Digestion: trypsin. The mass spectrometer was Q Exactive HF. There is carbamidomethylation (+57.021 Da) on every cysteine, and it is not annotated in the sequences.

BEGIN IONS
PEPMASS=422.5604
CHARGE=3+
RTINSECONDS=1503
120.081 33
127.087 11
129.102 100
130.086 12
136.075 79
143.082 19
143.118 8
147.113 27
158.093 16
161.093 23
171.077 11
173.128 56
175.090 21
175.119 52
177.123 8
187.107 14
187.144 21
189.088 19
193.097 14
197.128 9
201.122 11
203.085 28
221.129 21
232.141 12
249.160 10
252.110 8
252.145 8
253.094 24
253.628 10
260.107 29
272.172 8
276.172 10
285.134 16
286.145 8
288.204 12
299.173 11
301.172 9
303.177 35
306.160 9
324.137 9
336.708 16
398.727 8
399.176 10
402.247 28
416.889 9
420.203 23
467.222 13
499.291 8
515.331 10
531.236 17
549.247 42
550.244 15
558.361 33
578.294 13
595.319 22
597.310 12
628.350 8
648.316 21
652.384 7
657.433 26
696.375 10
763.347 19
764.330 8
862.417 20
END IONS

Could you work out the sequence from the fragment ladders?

For precursor m/z 422.5604 and charge 3+: neutral mass 1264.659 Da.

Reading the y ions from the C-terminus, with water plus a proton (19.018) as the start:
y1 175.119: +156.101 = R
y2 306.160: +131.041 = M
y3 420.203: +114.043 = N
y4 549.247: +129.044 = E
y5 648.316: +99.069 = V
y6 763.347: +115.031 = D
y7 862.417: +99.070 = V
Delta (MH+ - last y): 403.25 = unidentified residues

Sequence with mass gaps: (403.25 Da)VDVENMR.

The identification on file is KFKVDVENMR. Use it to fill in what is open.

403.25 Da is KFK, whose residues add up to 403.258.
Calculated mass 1264.660 Da; observed 1264.659 Da.

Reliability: 99%
Fragment assignments: y1 at 175.119 | y4 at 549.247 | imm. F at 120.081 | y3 at 420.203 | y5 at 648.316 | y7 at 862.417 | y6 at 763.347 | y4-H2O at 531.236 | y1-NH3 at 158.093 | b2 at 276.172 | y2 at 306.160 | precursor-NH3+++ at 416.889 | b5-NH3++ at 301.172